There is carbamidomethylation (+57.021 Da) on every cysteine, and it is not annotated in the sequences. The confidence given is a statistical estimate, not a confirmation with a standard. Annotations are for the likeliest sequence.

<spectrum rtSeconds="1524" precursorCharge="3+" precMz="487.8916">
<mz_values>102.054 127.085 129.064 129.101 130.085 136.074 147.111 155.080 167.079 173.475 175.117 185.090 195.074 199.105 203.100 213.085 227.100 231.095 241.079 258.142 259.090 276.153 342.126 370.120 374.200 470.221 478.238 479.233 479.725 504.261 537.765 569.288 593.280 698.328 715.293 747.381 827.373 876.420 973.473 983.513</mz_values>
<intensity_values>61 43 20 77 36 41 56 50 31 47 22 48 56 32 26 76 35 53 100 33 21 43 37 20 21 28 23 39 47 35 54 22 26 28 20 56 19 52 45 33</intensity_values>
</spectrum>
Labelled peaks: 147.11 = y1 +K, 276.15 = y2 +E, 203.10 = y3 2+ +E, 504.26 = y4 +V, 747.38 = y6 +DK, 876.42 = y7 +E, 973.47 = y8 +P, 537.77 = y9 2+ +T, 259.09 = b2 +EE, 129.10 = y1-H2O, 130.09 = y1-NH3, 258.14 = y2-H2O, 478.24 = y8-H2O 2+, 593.28 = y10-H2O 2+, 241.08 = b2-H2O, 370.12 = b3-H2O, 102.05 = a1, 231.10 = a2, 199.11 = TP internal, 227.10 = PE internal, 342.13 = PED internal, 470.22 = PEDK internal, 569.29 = PEDKV internal, 698.33 = PEDKVE internal
Peptide: EEETPEDKVEEK
Confidence in the match: confident
Close rivals: nothing close
Matched intensity: 62% | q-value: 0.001 | Measured neutral mass: 1460.653 Da | Peptide ends: one end was not made by the enzyme | Order taken from the database: D7-K8

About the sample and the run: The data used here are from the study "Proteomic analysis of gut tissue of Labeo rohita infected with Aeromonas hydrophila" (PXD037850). The sample was prepared from Labeo rohita. The sample: material: intestine tissue; treatment: vehicle (PBS injection); time: 48 hours post infection. The proteins underwent trypsin digestion. Acquired on Orbitrap Fusion with HCD.